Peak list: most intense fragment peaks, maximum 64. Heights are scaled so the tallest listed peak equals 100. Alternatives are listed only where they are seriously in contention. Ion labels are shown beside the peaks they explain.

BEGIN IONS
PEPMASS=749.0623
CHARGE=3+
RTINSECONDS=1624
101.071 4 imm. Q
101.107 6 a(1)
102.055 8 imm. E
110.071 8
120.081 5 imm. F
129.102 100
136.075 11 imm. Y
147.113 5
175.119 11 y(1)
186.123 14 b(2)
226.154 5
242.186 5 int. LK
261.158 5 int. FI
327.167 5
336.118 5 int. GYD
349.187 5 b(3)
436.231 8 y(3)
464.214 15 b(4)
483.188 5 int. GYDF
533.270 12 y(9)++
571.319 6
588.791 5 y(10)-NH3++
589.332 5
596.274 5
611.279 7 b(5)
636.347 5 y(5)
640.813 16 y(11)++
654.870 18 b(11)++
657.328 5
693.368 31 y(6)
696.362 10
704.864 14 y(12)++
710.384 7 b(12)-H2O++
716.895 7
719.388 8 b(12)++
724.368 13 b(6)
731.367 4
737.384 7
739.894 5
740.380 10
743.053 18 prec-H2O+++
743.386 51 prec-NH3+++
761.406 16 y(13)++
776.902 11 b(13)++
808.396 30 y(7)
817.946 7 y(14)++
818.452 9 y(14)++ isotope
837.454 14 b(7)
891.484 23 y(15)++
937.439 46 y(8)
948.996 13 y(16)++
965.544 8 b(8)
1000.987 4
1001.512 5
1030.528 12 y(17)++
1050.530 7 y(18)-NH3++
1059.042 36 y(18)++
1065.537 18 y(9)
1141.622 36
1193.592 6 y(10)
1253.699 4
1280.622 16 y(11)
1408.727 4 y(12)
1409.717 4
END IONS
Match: KGYDFILKSQKEDGSIFNR, probability 0.99
Mods: none
Monoisotopic mass: 2244.1539 Da
Intensity explained: 71%
Bond coverage: 16 of 18
Protein: Cycloartenol synthase-like protein (Amuc_0525, B2UNZ3)
Position in protein: 97-115

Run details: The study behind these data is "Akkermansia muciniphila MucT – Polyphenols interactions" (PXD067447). The sample was taken from Akkermansia muciniphila ATCC BAA-835. Cell pellets lysed by sonication in Tris buffer, proteins reduced, alkylated and trypsin digested; peptides analysed by nanoLC-MS/MS on an nLC1000 with an Orbitrap Exploris 480. Conditions of this sample: strain: MucT (ATCC BAA-835); material: cells; medium: basal medium; treatment: vehicle control; time: 21 h. Proteins were cut into peptides with trypsin. Spectra were recorded on Orbitrap Exploris 480 using HCD fragmentation.